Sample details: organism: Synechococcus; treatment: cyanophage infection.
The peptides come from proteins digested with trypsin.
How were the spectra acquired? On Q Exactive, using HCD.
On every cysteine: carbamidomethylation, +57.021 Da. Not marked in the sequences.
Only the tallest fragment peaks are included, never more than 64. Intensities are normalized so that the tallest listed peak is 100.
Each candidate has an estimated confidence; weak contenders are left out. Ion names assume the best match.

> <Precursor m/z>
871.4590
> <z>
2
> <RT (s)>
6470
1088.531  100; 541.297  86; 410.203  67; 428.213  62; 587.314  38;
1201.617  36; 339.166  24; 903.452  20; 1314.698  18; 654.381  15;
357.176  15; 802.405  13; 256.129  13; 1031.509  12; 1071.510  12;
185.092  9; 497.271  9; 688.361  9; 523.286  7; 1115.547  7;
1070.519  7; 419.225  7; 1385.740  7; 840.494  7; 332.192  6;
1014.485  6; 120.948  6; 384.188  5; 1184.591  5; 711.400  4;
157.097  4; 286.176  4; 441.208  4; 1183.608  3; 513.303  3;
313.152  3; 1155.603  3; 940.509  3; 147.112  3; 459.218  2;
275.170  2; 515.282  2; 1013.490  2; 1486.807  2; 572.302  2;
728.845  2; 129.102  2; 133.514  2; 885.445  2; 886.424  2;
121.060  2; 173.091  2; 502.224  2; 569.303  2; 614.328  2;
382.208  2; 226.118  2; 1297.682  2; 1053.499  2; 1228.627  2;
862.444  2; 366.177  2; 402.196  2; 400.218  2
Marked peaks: [(1088.531, "y12"), (541.297, "b6"), (410.203, "b5-H2O"), (428.213, "b5"), (587.314, "y7"), (1201.617, "y13"), (339.166, "b4-H2O"), (903.452, "y10"), (1314.698, "y14"), (654.381, "b7"), (357.176, "b4"), (802.405, "y9"), (256.129, "b3"), (1031.509, "y11"), (1071.510, "y12-NH3"), (185.092, "b2"), (688.361, "y8"), (523.286, "b6-H2O"), (1070.519, "y12-H2O"), (419.225, "y5"), (1385.740, "y15"), (332.192, "y4"), (1014.485, "y11-NH3"), (384.188, "int(NTPA)"), (1184.591, "y13-NH3"), (711.400, "b8"), (157.097, "a2"), (286.176, "int(TAL)"), (441.208, "int(PASGGA)"), (1183.608, "y13-H2O"), (513.303, "a6"), (313.152, "int(NTP)"), (1155.603, "b12"), (940.509, "b10"), (147.112, "y1"), (275.170, "y3"), (1013.490, "y11-H2O"), (129.102, "y1-H2O"), (885.445, "y10-H2O"), (886.424, "y10-NH3"), (173.091, "int(AT)"), (569.303, "y7-H2O"), (1297.682, "y14-NH3"), (862.444, "p-H2O²⁺"), (402.196, "y5-NH3"), (400.218, "a5")]
Candidate peptides:
- [+26.0157]-SAATALIGQTNTPASGGAK	0.90
Modifications: an acetaldehyde adduct on the N-terminus | Precursor error: +1.6 ppm | Bonds covered: 15 of 18 | Precursor neutral mass: 1740.903 Da